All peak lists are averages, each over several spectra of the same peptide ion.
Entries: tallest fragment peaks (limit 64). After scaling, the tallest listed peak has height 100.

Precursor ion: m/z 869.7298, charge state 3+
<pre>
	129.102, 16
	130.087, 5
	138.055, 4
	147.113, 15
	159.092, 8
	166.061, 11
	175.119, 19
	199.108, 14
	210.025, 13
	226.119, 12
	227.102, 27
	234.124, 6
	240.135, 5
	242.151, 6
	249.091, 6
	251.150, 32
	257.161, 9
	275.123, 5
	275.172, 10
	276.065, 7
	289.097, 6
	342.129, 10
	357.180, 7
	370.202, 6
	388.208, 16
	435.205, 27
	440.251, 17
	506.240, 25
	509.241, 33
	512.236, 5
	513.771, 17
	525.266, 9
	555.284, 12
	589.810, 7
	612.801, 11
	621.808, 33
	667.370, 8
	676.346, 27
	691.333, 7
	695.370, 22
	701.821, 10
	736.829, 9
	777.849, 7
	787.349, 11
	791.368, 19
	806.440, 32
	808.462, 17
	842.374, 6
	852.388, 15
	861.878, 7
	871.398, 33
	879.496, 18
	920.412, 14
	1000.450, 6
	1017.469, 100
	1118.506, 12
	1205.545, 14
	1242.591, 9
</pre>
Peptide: IHHHGLLAM(ox)TDC(cam)STPEDGLAC(cam)QK - 99%
Modifications: oxidation on M9, carbamidomethylation on C12 and carbamidomethylation on C21
Molecular formula: C107H171N33O37S3
Bond coverage: 18 of 22
From protein: Putative N-acetylmannosamine-6-phosphate 2-epimerase (nanE, P0A761)
Location: 122-144
Order not fixed by the main ion series: I1-H2, G5-L6, T10-D11, G18-L19
Labelled peaks:
<pre>
	129.102, 16 "y_1-H2O+"
	130.087, 5 "y_1-NH3+"
	138.055, 4 "?"
	147.113, 15 "y_1+"
	159.092, 8 "?"
	166.061, 11 "?"
	175.119, 19 "?"
	199.108, 14 "int. TP"
	210.025, 13 "?"
	226.119, 12 "?"
	227.102, 27 "int. PE"
	234.124, 6 "?"
	240.135, 5 "?"
	242.151, 6 "int. GLA"
	249.091, 6 "int. M(ox)T"
	251.150, 32 "b_2+"
	257.161, 9 "y_2-H2O+"
	275.123, 5 "int. HH"
	275.172, 10 "y_2+"
	276.065, 7 "int. DC(cam)"
	289.097, 6 "int. C(cam)Q"
	342.129, 10 "int. PED"
	357.180, 7 "int. DGLA"
	370.202, 6 "b_3-H2O+"
	388.208, 16 "b_3+"
	435.205, 27 "y_3+"
	440.251, 17 "b_8++"
	506.240, 25 "y_4+"
	509.241, 33 "y_9++"
	512.236, 5 "int. PEDGL"
	513.771, 17 "b_9++"
	525.266, 9 "b_4+"
	555.284, 12 "b_10-H2O++"
	589.810, 7 "?"
	612.801, 11 "b_11-H2O++"
	621.808, 33 "b_11++"
	667.370, 8 "a_6+"
	676.346, 27 "y_6+"
	691.333, 7 "?"
	695.370, 22 "b_6+"
	701.821, 10 "b_12++"
	736.829, 9 "?"
	777.849, 7 "?"
	787.349, 11 "?"
	791.368, 19 "y_7+"
	806.440, 32 "?"
	808.462, 17 "b_7+"
	842.374, 6 "?"
	852.388, 15 "?"
	861.878, 7 "?"
	871.398, 33 "?"
	879.496, 18 "b_8+"
	920.412, 14 "y_8+"
	1000.450, 6 "y_9-NH3+"
	1017.469, 100 "y_9+"
	1118.506, 12 "y_10+"
	1205.545, 14 "y_11+"
	1242.591, 9 "b_11+"
</pre>

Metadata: Sample from Escherichia coli. Ions fragmented via HCD.